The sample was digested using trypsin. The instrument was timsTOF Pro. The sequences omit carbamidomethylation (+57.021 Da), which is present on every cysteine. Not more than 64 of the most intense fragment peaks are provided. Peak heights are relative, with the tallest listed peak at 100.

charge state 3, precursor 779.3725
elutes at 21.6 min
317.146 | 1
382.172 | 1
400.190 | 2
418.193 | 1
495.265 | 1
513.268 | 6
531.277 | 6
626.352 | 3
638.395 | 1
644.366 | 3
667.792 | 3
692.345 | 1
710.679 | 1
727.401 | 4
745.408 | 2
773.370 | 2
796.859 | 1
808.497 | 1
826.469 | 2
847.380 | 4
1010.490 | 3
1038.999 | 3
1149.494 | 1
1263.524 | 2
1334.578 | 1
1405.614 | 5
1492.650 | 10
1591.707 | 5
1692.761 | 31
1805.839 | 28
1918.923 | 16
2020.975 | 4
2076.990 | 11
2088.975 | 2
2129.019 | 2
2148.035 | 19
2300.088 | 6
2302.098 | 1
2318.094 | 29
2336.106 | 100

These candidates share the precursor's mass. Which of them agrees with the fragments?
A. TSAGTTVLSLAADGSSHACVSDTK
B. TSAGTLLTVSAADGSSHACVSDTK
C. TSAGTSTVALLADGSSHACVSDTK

B fits best. Matched b and y ions per candidate: 12 for A, 19 for B and 11 for C.

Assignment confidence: 99%
Matched peaks: 317.146 = b4 | 382.172 = y7-NH3++ | 400.190 = b5-H2O | 418.193 = b5 | 513.268 = b6-H2O | 531.277 = b6 | 626.352 = b7-H2O | 644.366 = b7 | 667.792 = y13++ | 727.401 = b8-H2O | 745.408 = b8 | 773.370 = prec-H2O+++ | 826.469 = b9-H2O | 1010.490 = y20++ | 1038.999 = y21++ | 1263.524 = y12 | 1334.578 = y13 | 1405.614 = y14 | 1492.650 = y15 | 1591.707 = y16 | 1692.761 = y17 | 1805.839 = y18 | 1918.923 = y19 | 2076.990 = y21 | 2088.975 = b22 | 2148.035 = y22 | 2336.106 = prec